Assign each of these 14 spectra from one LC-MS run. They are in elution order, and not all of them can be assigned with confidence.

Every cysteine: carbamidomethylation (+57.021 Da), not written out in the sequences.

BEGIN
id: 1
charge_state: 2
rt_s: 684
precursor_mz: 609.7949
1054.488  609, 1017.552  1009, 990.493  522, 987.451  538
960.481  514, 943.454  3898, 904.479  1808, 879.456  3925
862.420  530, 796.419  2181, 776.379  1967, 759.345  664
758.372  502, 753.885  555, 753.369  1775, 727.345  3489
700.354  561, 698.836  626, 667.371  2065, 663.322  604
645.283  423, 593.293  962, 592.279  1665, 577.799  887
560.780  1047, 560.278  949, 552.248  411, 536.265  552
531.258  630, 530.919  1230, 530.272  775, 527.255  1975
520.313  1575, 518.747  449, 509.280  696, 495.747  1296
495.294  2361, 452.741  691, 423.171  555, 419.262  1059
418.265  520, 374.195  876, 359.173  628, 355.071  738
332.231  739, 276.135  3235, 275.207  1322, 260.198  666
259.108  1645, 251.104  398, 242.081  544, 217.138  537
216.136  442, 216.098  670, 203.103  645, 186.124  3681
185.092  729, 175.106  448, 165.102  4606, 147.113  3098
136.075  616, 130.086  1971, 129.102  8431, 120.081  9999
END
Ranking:
  FQM(ox)EFTGSKK (0.99)
Formula: C54H83N13O17S
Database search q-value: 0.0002
Annotated peaks: 120.08 [F immonium]; 129.10 [y1-18]; 130.09 [y1-17]; 147.11 [y1]; 259.11 [b2-17]; 275.21 [y2]; 276.14 [b2]; 359.17 [b3-64]; 419.26 [y4]; 423.17 [b3]; 520.31 [y5]; 527.26 [y9-18(2+)]; 536.27 [y9(2+)]; 577.80 [prec-64(2+)]; 667.37 [y6]; 796.42 [y7]; 879.46 [y8-64]; 943.45 [y8]; 1054.49 [y9-17]

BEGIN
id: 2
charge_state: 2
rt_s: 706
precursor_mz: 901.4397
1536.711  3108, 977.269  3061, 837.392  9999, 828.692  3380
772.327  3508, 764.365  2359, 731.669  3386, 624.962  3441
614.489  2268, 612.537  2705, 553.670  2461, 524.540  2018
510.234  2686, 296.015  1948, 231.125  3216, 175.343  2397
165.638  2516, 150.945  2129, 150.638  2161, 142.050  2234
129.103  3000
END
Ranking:
  KHEDFDKAINAQEEK (0.90)
Formula: C77H120N22O28
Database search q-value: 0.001
Annotated peaks: 129.10 [y1-18]; 510.23 [b4]; 772.33 [b6]; 837.39 [y14(2+)]; 1536.71 [y13]

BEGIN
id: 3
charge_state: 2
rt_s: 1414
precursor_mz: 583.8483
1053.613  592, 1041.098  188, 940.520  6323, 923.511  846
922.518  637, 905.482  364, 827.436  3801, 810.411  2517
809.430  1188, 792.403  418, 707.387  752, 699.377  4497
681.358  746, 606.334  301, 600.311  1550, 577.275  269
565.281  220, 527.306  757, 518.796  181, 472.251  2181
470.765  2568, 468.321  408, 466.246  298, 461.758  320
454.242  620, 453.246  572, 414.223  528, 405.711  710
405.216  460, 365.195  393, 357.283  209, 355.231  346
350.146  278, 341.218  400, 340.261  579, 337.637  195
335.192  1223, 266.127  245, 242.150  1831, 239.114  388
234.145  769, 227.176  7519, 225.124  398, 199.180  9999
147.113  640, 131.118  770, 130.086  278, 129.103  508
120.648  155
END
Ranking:
  LLLQVQHTSK (0.99)
Formula: C52H91N15O15
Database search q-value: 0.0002
Annotated peaks: 129.10 [y1-18]; 130.09 [y1-17]; 147.11 [y1]; 199.18 [a2]; 227.18 [b2]; 234.15 [y2]; 239.11 [internal HT]; 242.15 [internal LQ]; 266.13 [internal QH]; 335.19 [y3]; 340.26 [b3]; 341.22 [internal LQV]; 365.20 [internal VQH]; 405.22 [y7-18(2+)]; 405.71 [y7-17(2+)]; 414.22 [y7(2+)]; 454.24 [y4-18]; 461.76 [y8-18(2+)]; 468.32 [b4]; 470.77 [y8(2+)]; 472.25 [y4]; 518.80 [y9-17(2+)]; 527.31 [y9(2+)]; 600.31 [y5]; 699.38 [y6]; 809.43 [y7-18]; 810.41 [y7-17]; 827.44 [y7]; 922.52 [y8-18]; 940.52 [y8]; 1053.61 [y9]

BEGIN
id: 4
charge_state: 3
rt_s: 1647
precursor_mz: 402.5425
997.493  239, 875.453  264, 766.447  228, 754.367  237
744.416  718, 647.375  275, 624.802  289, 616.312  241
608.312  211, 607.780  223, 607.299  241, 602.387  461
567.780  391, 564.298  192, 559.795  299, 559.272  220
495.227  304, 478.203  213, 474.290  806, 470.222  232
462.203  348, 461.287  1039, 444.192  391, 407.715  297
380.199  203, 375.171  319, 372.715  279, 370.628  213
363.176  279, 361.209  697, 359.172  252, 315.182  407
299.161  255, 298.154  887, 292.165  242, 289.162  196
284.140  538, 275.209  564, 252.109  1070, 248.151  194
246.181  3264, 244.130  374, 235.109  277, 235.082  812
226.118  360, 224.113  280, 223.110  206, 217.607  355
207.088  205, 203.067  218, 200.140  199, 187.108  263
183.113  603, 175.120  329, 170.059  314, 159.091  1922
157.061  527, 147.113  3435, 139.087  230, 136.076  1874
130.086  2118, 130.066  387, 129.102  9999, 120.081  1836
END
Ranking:
  SDKMPWWKK (0.99)
Formula: C57H84N14O13S
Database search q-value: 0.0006
Source protein: Elongation factor 1 alpha (EF1a, G3GM60)
Annotated peaks: 129.10 [y1-18]; 130.09 [y1-17]; 147.11 [y1]; 159.09 [W immonium]; 203.07 [b2]; 275.21 [y2]; 372.72 [y5(2+)]; 375.17 [internal DKM]; 444.19 [b4-18]; 461.29 [y3]; 462.20 [b4]; 470.22 [internal PWW]; 559.80 [y8(2+)]; 647.38 [y4]; 744.42 [y5]; 875.45 [y6]

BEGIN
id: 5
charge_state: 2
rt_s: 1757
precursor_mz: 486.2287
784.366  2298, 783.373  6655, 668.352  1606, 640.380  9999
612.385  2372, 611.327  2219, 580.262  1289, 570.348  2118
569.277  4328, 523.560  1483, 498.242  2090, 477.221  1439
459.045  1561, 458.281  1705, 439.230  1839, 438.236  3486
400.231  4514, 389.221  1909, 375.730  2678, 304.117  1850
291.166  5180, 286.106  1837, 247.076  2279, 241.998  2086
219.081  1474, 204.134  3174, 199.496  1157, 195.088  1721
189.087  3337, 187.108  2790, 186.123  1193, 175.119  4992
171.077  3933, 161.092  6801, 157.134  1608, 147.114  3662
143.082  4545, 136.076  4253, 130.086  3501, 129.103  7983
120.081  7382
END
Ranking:
  STDVMFSGK (0.99)
Formula: C41H66N10O15S
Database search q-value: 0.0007
Annotated peaks: 120.08 [F immonium]; 129.10 [y1-18]; 130.09 [y1-17]; 147.11 [y1]; 161.09 [a2]; 171.08 [b2-18]; 186.12 [y2-18]; 187.11 [y2-17]; 189.09 [b2]; 204.13 [y2]; 286.11 [b3-18]; 291.17 [y3]; 304.12 [b3]; 438.24 [y4]; 477.22 [prec-18(2+)]; 569.28 [y5]; 668.35 [y6]; 783.37 [y7]

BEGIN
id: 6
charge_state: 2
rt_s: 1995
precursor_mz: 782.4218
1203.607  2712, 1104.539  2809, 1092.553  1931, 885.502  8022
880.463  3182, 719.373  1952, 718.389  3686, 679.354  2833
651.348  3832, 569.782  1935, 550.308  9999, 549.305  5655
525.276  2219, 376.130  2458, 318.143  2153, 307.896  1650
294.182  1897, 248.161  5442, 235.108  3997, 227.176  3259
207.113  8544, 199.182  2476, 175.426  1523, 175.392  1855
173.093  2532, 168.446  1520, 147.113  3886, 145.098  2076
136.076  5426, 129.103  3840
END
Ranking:
  LLEEGHPEAQVITK (0.90)
Formula: C69H114N18O23
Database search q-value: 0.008
Annotated peaks: 129.10 [y1-18]; 147.11 [y1]; 199.18 [a2]; 227.18 [b2]; 248.16 [y2]; 651.35 [a6]; 679.35 [b6]; 885.50 [y8]; 1104.54 [b10]; 1203.61 [b11]

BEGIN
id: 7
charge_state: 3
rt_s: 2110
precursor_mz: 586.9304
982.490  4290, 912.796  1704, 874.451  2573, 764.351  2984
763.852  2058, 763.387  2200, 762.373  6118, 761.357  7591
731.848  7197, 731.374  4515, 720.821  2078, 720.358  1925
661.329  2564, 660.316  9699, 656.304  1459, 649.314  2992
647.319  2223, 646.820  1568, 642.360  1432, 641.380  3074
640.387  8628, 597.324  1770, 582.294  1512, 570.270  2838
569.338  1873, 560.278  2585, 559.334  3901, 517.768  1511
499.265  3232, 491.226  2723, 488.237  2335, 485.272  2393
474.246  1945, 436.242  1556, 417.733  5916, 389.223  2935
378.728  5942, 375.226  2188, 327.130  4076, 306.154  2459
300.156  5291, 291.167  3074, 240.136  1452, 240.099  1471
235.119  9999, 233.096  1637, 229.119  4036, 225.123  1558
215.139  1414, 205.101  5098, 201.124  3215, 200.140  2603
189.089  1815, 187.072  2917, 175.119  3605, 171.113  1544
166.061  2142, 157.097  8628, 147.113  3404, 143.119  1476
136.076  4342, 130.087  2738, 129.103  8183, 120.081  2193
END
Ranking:
  TMSM(ox)EEYDTPNLRR (0.90)
Formula: C71H115N21O27S2
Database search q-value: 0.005
Annotated peaks: 136.08 [Y immonium]; 175.12 [y1]; 205.10 [a2]; 233.10 [b2]; 378.73 [y6(2+)]; 436.24 [y7(2+)]; 517.77 [y8(2+)]; 582.29 [y9(2+)]; 646.82 [y10(2+)]; 647.32 [y10(2+) 13C]; 731.85 [y12-64(2+)]; 763.85 [y12(2+)]; 764.35 [y12(2+) 13C]

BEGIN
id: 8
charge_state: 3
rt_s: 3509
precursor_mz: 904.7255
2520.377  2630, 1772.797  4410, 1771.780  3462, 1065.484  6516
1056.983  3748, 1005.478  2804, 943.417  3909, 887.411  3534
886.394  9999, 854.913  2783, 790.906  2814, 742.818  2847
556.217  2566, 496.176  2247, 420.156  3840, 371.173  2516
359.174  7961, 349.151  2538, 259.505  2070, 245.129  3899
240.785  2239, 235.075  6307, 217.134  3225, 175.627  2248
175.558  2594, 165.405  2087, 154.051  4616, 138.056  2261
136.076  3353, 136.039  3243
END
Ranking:
  SM(ox)QGYPFNPCLTEAQYKEM(ox)EEK (0.60)
Annotated peaks: 136.08 [Y immonium]; 235.08 [b2]; 349.15 [internal QGY]; 359.17 [internal PFN]; 371.17 [internal PCL]; 420.16 [b4]; 886.39 [y14(2+)]; 943.42 [y15(2+)]; 1056.98 [y17-17(2+)]; 1065.48 [y17(2+)]; 1771.78 [y14]; 1772.80 [y14 13C]

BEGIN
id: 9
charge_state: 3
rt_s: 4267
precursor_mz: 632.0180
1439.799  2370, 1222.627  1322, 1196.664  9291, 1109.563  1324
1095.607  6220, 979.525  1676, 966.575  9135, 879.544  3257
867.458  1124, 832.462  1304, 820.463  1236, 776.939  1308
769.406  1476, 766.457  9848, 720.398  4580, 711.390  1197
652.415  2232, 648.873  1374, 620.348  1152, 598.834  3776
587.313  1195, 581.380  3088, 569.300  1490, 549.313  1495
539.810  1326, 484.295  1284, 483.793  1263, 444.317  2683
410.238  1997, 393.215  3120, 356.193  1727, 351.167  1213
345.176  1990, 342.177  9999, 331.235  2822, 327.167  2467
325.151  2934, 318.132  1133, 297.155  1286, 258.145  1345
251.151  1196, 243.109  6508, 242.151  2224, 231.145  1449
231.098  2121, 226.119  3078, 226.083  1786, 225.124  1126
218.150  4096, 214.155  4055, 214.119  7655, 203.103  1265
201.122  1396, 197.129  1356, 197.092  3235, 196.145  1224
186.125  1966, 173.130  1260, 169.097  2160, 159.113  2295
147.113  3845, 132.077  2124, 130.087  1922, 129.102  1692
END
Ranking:
  VNQIGSVTESINAHLLAK (0.99)
Formula: C82H140N24O27
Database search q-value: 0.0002
Annotated peaks: 129.10 [y1-18]; 130.09 [y1-17]; 147.11 [y1]; 186.13 [a2]; 197.09 [b2-17]; 201.12 [y2-17]; 203.10 [internal TE-28]; 214.12 [b2]; 214.16 [internal QI-28]; 218.15 [y2]; 231.10 [internal TE]; 242.15 [internal QI]; 243.11 [internal NQ]; 251.15 [internal HL]; 258.15 [internal IGS]; 318.13 [internal TES]; 325.15 [b3-17]; 331.24 [y3]; 342.18 [b3]; 345.18 [internal GSVT]; 356.19 [internal NQI]; 444.32 [y4]; 483.79 [y9(2+)]; 484.30 [y9(2+) 13C]; 581.38 [y5]; 598.83 [y11(2+)]; 652.42 [y6]; 711.39 [y14-18(2+)]; 720.40 [y14(2+)]; 766.46 [y7]; 776.94 [y15(2+)]; 832.46 [y16-17(2+)]; 879.54 [y8]; 966.58 [y9]; 1095.61 [y10]; 1196.66 [y11]; 1439.80 [y14]

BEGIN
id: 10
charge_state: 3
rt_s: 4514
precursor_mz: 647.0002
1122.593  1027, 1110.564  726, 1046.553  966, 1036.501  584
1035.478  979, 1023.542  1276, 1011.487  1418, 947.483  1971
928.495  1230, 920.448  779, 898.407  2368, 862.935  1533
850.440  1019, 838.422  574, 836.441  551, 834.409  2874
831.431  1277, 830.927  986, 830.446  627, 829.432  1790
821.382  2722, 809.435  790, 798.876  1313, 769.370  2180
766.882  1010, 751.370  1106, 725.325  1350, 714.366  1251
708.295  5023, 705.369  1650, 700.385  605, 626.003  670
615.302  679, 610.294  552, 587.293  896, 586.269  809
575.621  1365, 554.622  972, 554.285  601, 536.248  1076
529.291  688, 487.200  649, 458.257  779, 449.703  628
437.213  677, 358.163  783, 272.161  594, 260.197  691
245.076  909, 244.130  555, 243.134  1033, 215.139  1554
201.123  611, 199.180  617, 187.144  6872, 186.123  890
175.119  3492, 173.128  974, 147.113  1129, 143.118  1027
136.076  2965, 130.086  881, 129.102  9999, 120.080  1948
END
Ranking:
  TLKDELEVIEGM(ox)KFDR (0.99)
Formula: C84H139N21O29S
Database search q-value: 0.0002
Annotated peaks: 120.08 [F immonium]; 175.12 [y1]; 187.14 [a2]; 215.14 [b2]; 358.16 [internal DEL]; 437.21 [y3]; 449.70 [y7(2+)]; 458.26 [b4]; 487.20 [internal DELE]; 575.62 [y14(3+)]; 587.29 [b5]; 700.39 [b6]; 705.37 [y6-64]; 751.37 [y6-18]; 766.88 [y13-64(2+)]; 769.37 [y6]; 798.88 [y13(2+)]; 829.43 [b7]; 830.93 [y14-64(2+)]; 831.43 [y14-64(2+) 13C]; 834.41 [y7-64]; 862.94 [y14(2+)]; 898.41 [y7]; 928.50 [b8]; 1011.49 [y8]; 1110.56 [y9]

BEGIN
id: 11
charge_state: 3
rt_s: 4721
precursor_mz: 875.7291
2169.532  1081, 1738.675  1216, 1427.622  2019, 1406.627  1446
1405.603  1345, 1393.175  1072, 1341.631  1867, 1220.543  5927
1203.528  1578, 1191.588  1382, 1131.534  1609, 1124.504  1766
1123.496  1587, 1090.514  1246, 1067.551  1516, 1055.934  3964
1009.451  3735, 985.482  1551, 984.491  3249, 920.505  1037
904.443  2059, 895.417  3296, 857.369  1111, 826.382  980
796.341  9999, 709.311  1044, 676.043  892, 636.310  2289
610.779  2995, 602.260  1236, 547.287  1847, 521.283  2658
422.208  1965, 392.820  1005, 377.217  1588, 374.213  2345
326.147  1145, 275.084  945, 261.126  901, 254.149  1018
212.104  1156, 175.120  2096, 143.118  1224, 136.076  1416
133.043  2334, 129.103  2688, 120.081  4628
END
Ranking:
  KFSTM(ox)PYLFCNPNNVCDFAQR (0.99)
Formula: C115H169N31O34S3
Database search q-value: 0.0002
Annotated peaks: 120.08 [F immonium]; 133.04 [C(cam) immonium]; 136.08 [Y immonium]; 175.12 [y1]; 212.10 [internal NP]; 326.15 [internal NPN]; 374.21 [y3]; 521.28 [y4]; 547.29 [b5-64]; 602.26 [y10-17(2+)]; 610.78 [y10(2+)]; 636.31 [y5]; 796.34 [y6]; 857.37 [b14-17(2+)]; 895.42 [y7]; 984.49 [b8]; 1009.45 [y8]; 1067.55 [b9-64]; 1123.50 [y9]; 1124.50 [y9 13C]; 1131.53 [b9]; 1203.53 [y10-17]; 1220.54 [y10]; 1341.63 [b11-64]; 1405.60 [b11]

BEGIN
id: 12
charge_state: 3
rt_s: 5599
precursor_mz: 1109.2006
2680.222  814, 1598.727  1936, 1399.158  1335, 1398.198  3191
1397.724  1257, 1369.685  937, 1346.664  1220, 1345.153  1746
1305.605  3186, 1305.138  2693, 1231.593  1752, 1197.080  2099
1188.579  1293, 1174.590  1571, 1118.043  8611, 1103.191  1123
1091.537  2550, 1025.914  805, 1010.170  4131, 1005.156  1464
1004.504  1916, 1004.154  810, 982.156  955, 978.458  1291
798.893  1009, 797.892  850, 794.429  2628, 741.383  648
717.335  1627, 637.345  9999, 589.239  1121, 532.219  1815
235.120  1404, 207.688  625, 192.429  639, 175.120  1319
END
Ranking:
  (pyro)-QADPHGKFNLPPSVMEHFETATRDPAFFR (0.90)
Formula: C151H217N41O43S
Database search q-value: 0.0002
Annotated peaks: 175.12 [y1]; 235.12 [internal PH]; 532.22 [b5]; 589.24 [b6]; 637.35 [y5]; 717.34 [b7]; 797.89 [y13(2+)]; 978.46 [b9]; 1010.17 [y26(3+)]; 1091.54 [b10]; 1103.19 [prec-18(3+)]; 1118.04 [y19(2+)]; 1174.59 [y20(2+)]; 1188.58 [b11]; 1231.59 [y21(2+)]; 1305.14 [y22(2+)]; 1345.15 [b24(2+)]

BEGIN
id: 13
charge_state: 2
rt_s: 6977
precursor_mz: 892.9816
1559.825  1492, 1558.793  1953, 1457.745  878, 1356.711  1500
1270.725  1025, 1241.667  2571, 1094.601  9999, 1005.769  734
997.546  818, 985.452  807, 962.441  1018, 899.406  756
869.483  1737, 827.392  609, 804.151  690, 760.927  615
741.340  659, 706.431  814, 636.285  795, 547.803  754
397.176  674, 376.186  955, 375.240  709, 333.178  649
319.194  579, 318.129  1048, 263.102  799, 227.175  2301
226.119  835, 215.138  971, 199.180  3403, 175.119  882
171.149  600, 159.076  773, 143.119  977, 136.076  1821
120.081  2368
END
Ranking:
  ILTTDFPQYFAIVTR (0.99)
Formula: C85H129N19O23
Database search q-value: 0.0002
Annotated peaks: 120.08 [F immonium]; 136.08 [Y immonium]; 175.12 [y1]; 199.18 [a2]; 215.14 [internal LT]; 226.12 [internal PQ]; 227.18 [b2]; 263.10 [internal DF]; 318.13 [internal TTD]; 547.80 [y9(2+)]; 706.43 [y6]; 869.48 [y7]; 997.55 [y8]; 1094.60 [y9]; 1241.67 [y10]; 1457.75 [y12]; 1558.79 [y13]

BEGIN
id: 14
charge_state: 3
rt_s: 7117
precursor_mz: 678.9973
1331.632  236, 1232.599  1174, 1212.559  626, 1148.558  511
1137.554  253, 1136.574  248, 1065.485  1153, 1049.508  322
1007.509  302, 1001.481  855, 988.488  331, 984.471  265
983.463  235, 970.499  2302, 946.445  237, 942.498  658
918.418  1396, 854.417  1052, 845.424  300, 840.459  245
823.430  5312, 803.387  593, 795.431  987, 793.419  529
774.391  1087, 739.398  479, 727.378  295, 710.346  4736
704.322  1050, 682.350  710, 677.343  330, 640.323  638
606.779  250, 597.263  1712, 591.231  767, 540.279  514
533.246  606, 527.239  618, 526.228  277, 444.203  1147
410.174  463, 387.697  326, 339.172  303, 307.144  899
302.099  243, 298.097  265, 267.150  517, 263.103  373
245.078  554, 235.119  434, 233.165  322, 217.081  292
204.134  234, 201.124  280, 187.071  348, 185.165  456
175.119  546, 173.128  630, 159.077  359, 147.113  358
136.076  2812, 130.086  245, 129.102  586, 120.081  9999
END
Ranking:
  (pyro)-QREEALIFLDVFM(ox)HCK (0.60)
  (pyro)-QREEALILFDVFM(ox)HCK (0.15)
The peaks leave doubt about the order of one residue pair.
Annotated peaks for the leading candidate: 120.08 [F immonium]; 129.10 [y1-18]; 130.09 [y1-17]; 147.11 [y1]; 298.10 [internal HC]; 307.14 [y2]; 444.20 [y3]; 526.23 [b4]; 527.24 [y4-64]; 533.25 [y8(2+)]; 597.26 [b5]; 606.78 [y9(2+)]; 682.35 [a6]; 710.35 [b6]; 795.43 [a7]; 823.43 [b7]; 942.50 [a8]; 970.50 [b8]; 1001.48 [y8-64]; 1065.49 [y8]; 1148.56 [y9-64]; 1212.56 [y9]

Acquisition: The protease here was trypsin. The mass spectrometer used for acquisition was Q Exactive HF.